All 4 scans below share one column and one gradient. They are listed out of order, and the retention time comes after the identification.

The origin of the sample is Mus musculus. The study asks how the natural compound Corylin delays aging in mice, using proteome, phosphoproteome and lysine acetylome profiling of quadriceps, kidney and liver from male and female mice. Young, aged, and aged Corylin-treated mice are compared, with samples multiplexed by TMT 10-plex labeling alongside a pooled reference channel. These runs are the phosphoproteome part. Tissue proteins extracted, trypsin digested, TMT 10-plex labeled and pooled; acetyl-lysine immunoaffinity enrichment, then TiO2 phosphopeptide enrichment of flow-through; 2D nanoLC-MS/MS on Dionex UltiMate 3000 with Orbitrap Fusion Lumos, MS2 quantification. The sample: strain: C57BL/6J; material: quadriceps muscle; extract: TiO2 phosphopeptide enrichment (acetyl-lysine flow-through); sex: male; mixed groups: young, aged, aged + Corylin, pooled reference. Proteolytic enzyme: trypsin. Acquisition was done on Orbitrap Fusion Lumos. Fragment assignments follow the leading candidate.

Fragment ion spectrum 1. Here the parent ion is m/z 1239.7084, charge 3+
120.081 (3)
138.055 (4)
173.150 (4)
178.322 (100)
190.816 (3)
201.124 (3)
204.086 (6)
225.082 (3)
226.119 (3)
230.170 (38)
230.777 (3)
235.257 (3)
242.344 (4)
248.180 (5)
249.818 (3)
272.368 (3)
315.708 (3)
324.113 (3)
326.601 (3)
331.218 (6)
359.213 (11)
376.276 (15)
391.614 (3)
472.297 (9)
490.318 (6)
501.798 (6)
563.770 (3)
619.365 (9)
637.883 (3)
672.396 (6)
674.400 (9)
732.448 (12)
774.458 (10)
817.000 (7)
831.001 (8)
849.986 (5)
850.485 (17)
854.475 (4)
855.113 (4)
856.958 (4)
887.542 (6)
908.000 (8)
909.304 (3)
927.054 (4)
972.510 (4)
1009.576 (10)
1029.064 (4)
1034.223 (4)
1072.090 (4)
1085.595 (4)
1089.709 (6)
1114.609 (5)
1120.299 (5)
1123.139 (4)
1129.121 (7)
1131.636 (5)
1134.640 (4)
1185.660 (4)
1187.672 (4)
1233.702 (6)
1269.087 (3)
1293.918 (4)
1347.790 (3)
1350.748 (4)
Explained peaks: 120.08 F immonium | 201.12 int. IS | 230.17 intact tag | 331.22 a1 | 359.21 b1 | 376.28 y1 | 472.30 b2 | 490.32 y2 | 501.80 y6 2+ | 619.37 b3 | 672.40 y9 2+ | 674.40 b7 2+ | 732.45 b4 | 774.46 b9 2+ | 831.00 b10 2+ | 850.49 y12 2+ | 887.54 b11 2+ | 908.00 y13 2+ | 972.51 y14 2+ | 1009.58 b13 2+ | 1029.06 y15 2+ | 1085.60 y16 2+ | 1089.71 b5 | 1114.61 y7-NH3 | 1120.30 y24 3+ | 1123.14 b15 2+ | 1129.12 y17 2+ | 1131.64 y7 | 1185.66 y18 2+ | 1187.67 b16 2+ | 1233.70 precursor-H2O 3+ | 1347.79 b7
Proposed sequence: (+229.16)-ELFLK(+229.16)EEISLLEDLNQ(+0.98)VIENRLENK(+229.16)
Certainty: 85%
Runners-up: (+229.16)-ELFLK(+229.16)EEISLLEDLN(+0.98)QVIENRLENK(+229.16) 10%
The doubt is over which residue is modified.
Elution time: 87.1 minutes

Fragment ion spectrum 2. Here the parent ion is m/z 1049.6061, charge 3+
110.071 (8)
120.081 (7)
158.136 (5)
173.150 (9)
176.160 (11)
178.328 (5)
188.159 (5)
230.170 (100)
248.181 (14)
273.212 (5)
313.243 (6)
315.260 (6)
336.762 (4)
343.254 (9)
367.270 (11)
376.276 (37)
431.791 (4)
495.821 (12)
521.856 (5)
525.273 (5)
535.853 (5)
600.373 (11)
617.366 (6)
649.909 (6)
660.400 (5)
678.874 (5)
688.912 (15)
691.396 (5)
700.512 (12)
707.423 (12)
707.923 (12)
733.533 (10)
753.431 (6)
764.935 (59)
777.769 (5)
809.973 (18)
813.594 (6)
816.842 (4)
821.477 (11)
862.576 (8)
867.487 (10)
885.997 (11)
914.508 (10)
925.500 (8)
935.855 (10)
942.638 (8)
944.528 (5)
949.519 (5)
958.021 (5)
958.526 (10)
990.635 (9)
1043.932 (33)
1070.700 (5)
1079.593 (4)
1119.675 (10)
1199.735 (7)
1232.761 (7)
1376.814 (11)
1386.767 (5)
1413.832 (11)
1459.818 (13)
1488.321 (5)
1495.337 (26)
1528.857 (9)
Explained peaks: 230.17 intact tag | 315.26 a1 | 343.25 b1 | 367.27 y2 2+ | 376.28 y1 | 431.79 y3 2+ | 495.82 y4 2+ | 535.85 b5 2+ | 600.37 b6 2+ | 649.91 b7 2+ | 660.40 y7 2+ | 688.91 y8 2+ | 700.51 b2 | 707.42 b8 2+ | 707.92 b8 2+ isotope | 733.53 y2 | 753.43 y9 2+ | 764.94 b9 2+ | 809.97 y10 2+ | 813.59 b3 | 821.48 b10 2+ | 862.58 y3 | 867.49 y11 2+ | 886.00 b11 2+ | 914.51 b12 2+ | 942.64 b4 | 949.52 b13-NH3 2+ | 958.02 b13 2+ | 958.53 b13 2+ isotope | 990.64 y4 | 1043.93 precursor-NH3 3+ | 1070.70 b5 | 1119.68 y5 | 1199.74 b6 | 1232.76 y6 | 1376.81 y8 | 1413.83 b8 | 1528.86 b9
Proposed sequence: (+229.16)-IK(+229.16)LEQQ(+0.98)VDDLEGSLEQEK(+229.16)K(+229.16)
Certainty: 98%
Elution time: 74.9 minutes

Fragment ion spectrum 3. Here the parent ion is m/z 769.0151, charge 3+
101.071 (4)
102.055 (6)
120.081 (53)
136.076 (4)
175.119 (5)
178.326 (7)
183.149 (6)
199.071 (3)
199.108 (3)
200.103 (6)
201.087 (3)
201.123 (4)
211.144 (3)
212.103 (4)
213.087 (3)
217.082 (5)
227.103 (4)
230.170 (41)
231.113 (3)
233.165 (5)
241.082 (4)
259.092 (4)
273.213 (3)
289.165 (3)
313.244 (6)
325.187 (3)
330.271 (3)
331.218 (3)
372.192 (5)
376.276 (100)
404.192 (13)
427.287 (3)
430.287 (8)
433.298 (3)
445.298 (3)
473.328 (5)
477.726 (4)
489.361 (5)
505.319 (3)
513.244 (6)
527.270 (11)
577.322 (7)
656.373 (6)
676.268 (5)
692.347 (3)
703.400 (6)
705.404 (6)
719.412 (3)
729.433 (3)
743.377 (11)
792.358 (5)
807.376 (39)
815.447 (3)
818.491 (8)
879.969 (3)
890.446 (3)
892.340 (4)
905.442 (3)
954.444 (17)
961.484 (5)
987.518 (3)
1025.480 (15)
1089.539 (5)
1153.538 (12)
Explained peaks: 101.07 Q immonium | 120.08 F immonium | 199.07 int. DT-H2O | 200.10 int. AQ | 217.08 int. DT | 230.17 intact tag | 331.22 b1 | 376.28 y1 | 430.29 b2 | 527.27 y2 | 577.32 b3 | 676.27 y3 | 692.35 b4 | 743.38 b5-CH4SO | 807.38 b5 | 890.45 b6-CH4SO | 892.34 y5 | 954.44 b6 | 961.48 b7-CH4SO | 1025.48 b7 | 1089.54 b8-CH4SO | 1153.54 b8
Proposed sequence: (+229.16)-TVM(+15.99)DDFAQFLDTC(+45.99)C(+47.98)K(+229.16)
Certainty: 90%
Elution time: 80.4 minutes

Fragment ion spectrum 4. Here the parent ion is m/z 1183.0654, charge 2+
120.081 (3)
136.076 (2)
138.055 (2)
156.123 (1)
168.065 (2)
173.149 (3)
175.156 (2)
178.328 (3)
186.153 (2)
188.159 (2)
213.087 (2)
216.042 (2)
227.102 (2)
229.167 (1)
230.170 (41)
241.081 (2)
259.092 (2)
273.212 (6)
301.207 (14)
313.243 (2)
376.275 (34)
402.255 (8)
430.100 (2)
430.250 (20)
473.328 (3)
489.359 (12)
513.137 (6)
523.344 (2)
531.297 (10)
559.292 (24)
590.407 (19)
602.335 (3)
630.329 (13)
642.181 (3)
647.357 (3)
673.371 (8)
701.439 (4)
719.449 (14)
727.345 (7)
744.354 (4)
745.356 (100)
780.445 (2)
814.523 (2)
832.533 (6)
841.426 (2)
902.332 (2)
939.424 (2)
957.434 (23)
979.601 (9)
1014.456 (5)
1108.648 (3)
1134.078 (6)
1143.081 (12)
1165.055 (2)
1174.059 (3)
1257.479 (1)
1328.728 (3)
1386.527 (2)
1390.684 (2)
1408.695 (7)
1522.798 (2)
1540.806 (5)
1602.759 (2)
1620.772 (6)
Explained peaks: 120.08 F immonium | 136.08 Y immonium | 213.09 int. DP | 216.04 Y(ph) immonium | 230.17 intact tag | 241.08 int. EE-H2O | 259.09 int. EE | 273.21 a1 | 301.21 b1 | 376.28 y1 | 402.26 a2 | 430.10 int. GY(+79.97)E | 430.25 b2 | 489.36 y2 | 513.14 int. PDGY(+79.97) | 531.30 a3 | 559.29 b3 | 590.41 y3 | 602.34 a4 | 630.33 b4 | 642.18 int. PDGY(+79.97)E | 701.44 y4-H2O | 719.45 y4 | 727.35 b5-H2O | 745.36 b5 | 814.52 y5-H2O | 832.53 y5 | 939.42 b7-H2O | 957.43 b7 | 979.60 y6 | 1014.46 b8 | 1108.65 y7 | 1134.08 precursor-H3PO4 2+ | 1174.06 precursor-H2O 2+ | 1257.48 b9 | 1386.53 b10 | 1390.68 y9-H2O | 1408.70 y9 | 1602.76 y11-H2O | 1620.77 y11
Proposed sequence: (+229.16)-AEEADPDGY(+79.97)EFLETLK(+229.16)
Certainty: 99%
Elution time: 70.4 minutes